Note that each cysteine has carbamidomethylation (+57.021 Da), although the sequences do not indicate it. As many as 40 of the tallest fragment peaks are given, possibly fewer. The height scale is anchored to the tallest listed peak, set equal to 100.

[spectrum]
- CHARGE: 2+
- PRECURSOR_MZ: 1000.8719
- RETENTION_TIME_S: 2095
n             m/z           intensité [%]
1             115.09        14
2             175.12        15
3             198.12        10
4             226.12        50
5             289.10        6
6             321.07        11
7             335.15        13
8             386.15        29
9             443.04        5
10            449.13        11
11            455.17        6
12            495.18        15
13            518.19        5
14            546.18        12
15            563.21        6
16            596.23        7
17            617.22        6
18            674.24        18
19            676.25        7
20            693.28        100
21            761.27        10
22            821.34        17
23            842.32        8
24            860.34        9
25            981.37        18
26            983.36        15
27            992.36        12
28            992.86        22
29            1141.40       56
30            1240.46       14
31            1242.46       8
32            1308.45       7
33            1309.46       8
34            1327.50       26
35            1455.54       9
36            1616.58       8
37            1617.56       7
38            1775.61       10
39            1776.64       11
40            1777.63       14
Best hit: PQCCQSVCCQPTCCR, 0.99
Modified residues: only the fixed ones; Elemental formula: C73H121N27O27S6; Monoisotopic mass: 1999.7249 Da; Precursor mass error: +2.1 ppm; Explained intensity: 84%; Bonds covered: 13 of 14; Measured neutral mass: 1999.729 Da
Peak labels:
y1: 175.12
y2: 335.15
y3: 495.18
y4: 596.23
y5: 693.28
y6: 821.34
y7: 981.37
y8: 1141.40
y9: 1240.46
y10: 1327.50
y11: 1455.54
y13: 1775.61
b2: 226.12
b3: 386.15
b4: 546.18
b5: 674.24
b6: 761.27
b7: 860.34
b10: 1308.45
y5-NH3: 676.25
b7-H2O: 842.32
a2: 198.12
a4: 518.19
p-NH3²⁺: 992.36
QC internal: 289.10
CC internal: 321.07
QCC internal: 449.13
p-NH3²⁺ isotope: 992.86
b10 isotope: 1309.46

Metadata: The biological source of the sample is Homo sapiens. The protease used was trypsin. The fragmentation method was HCD.